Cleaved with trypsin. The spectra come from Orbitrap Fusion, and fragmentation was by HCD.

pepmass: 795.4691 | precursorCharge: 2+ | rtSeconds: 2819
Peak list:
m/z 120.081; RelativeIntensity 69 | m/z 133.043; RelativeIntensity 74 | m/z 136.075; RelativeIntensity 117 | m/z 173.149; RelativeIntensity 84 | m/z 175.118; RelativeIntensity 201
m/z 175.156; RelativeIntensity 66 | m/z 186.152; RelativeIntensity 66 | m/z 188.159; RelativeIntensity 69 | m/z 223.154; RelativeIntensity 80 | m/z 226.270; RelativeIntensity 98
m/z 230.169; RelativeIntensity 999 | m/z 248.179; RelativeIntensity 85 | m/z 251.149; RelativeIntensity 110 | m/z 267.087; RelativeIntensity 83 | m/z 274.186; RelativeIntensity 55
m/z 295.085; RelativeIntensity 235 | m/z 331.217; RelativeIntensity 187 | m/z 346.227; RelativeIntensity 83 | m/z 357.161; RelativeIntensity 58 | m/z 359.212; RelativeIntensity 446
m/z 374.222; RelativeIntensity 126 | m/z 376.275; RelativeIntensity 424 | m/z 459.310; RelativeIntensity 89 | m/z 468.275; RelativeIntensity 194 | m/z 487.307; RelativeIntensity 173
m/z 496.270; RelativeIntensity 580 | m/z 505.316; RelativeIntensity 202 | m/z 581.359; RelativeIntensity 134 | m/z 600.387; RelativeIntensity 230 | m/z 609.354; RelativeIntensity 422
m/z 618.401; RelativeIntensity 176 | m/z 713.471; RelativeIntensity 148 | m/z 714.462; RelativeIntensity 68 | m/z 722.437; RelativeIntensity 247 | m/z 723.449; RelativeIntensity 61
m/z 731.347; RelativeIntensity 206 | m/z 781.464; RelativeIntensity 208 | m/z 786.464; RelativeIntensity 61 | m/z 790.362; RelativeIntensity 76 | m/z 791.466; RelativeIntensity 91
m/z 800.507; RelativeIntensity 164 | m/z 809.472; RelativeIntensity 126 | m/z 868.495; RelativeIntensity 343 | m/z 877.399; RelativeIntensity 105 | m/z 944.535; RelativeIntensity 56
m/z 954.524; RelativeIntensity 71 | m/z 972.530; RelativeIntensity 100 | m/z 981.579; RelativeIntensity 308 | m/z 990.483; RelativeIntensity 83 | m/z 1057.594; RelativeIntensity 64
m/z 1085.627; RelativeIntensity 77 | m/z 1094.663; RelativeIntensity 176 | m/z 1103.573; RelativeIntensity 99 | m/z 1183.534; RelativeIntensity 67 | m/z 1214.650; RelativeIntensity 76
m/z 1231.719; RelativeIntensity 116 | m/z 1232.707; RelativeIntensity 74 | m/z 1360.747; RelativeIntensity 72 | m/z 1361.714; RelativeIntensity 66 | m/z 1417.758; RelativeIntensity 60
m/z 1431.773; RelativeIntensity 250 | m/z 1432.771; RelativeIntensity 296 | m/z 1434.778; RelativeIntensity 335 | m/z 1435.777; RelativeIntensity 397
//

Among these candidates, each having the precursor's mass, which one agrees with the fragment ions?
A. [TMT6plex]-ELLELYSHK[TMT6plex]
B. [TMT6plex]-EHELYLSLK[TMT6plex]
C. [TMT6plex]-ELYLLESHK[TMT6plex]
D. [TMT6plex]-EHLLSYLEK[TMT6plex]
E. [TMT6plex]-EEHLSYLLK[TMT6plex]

Result: D, [TMT6plex]-EHLLSYLEK[TMT6plex]. Series b and y, matched ions: 4 for A, 6 for B, 4 for C, 15 for D and 4 for E.

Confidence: 0.99
Marked peaks: 376.275 [y1] | 505.316 [y2] | 618.401 [y3] | 781.464 [y4] | 868.495 [y5] | 981.579 [y6] | 1094.663 [y7] | 1231.719 [y8] | 359.212 [b1] | 496.270 [b2] | 609.354 [b3] | 722.437 [b4] | 809.472 [b5] | 972.530 [b6] | 1214.650 [b8] | 487.307 [y2-H2O] | 600.387 [y3-H2O] | 791.466 [b5-H2O] | 954.524 [b6-H2O] | 331.217 [a1] | 468.275 [a2] | 581.359 [a3] | 944.535 [a6] | 786.464 [precursor-H2O++] | 223.154 [internal-HL-CO] | 251.149 [internal-HL] | 136.075 [imm. Y] | 230.169 [intact tag]